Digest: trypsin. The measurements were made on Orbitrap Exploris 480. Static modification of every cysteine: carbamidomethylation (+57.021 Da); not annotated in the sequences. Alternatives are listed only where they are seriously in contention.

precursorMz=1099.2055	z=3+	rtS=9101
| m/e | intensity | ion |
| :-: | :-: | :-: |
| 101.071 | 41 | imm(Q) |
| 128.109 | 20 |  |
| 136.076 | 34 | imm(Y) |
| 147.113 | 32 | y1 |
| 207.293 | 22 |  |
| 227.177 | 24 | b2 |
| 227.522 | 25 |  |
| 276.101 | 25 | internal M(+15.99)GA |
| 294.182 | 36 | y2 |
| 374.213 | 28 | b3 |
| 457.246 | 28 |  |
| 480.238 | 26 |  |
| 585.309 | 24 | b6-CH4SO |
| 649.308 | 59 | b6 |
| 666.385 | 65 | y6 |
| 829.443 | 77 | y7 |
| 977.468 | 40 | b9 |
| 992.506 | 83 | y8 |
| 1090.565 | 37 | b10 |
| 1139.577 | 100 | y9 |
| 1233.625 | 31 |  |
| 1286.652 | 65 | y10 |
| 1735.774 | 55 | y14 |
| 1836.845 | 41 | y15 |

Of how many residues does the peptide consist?
Residue count: 28.

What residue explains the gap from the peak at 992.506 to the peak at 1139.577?
With a residue mass of 147.068, phenylalanine (F) matches the gap of 147.071.

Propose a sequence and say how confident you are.
LIM(+15.99)GAM(+15.99)IQSLQQLTGDNYFFYYGTTIFK 0.99

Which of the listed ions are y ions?
y1, y2, y6, y7, y8, y9, y10, y14 and y15.

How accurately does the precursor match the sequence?
Compared with the calculated m/z (1099.2066), the error amounts to -1.0 ppm.